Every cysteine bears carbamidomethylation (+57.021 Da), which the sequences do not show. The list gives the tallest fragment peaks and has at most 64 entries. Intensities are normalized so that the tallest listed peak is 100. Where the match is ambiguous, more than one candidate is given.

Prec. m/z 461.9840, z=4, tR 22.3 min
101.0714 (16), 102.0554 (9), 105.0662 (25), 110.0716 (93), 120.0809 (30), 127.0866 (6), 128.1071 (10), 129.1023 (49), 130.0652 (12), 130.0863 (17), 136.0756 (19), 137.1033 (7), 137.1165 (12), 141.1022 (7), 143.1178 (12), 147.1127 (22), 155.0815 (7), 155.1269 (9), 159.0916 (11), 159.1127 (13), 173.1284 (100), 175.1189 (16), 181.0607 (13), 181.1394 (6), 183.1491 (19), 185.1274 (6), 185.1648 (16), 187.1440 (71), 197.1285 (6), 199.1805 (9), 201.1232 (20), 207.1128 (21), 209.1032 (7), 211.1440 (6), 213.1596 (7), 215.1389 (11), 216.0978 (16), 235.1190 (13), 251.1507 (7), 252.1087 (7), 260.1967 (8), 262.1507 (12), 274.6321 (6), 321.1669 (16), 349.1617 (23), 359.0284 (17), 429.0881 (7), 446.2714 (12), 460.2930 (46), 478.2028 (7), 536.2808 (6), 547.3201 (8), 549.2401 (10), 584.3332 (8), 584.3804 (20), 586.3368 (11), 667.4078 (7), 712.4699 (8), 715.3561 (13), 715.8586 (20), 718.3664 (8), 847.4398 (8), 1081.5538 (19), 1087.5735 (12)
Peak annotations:
* 173.1284 = a2
* 110.0716 = H immonium
* 349.1617 = PHN internal
* 715.8586 = y13^2+ 13C
* 201.1232 = b2
* 1081.5538 = y9
* 175.1189 = y1
* 101.0714 = Q immonium
* 715.3561 = y13^2+
* 262.1507 = y2
* 446.2714 = y4
* 159.0916 = W immonium
* 547.3201 = y5
* 847.4398 = y7
* 252.1087 = GGH internal
Candidates:
1) SLSQPGGHPHNWTAISR 0.99
Modified residues: none
Chemical formula: C80H121N27O24
Theoretical neutral mass: 1843.9078 Da
Mass error: -0.5 ppm
Protein's organism: Homo sapiens
Neutral mass: 1843.907 Da
Residues whose order the peaks leave open: S1-L2, S3-Q4, P5-H8, P9-H10, N11-W12, A14-I15

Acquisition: Species sampled: Homo sapiens. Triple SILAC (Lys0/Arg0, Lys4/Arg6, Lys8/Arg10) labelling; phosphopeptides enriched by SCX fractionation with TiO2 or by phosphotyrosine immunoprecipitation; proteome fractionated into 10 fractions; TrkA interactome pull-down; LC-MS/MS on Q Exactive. The sample: strain: SH-SY5Y; material: cells; genotype: tetracycline-inducible TrkA expression, induced; treatment: NGF, unstimulated control (SILAC mix); method: Q Exactive, triple SILAC labelling; extract: whole proteome, fractionated; silac time points: 0, 24, 48 h; fraction: F6. Dissociation method: HCD.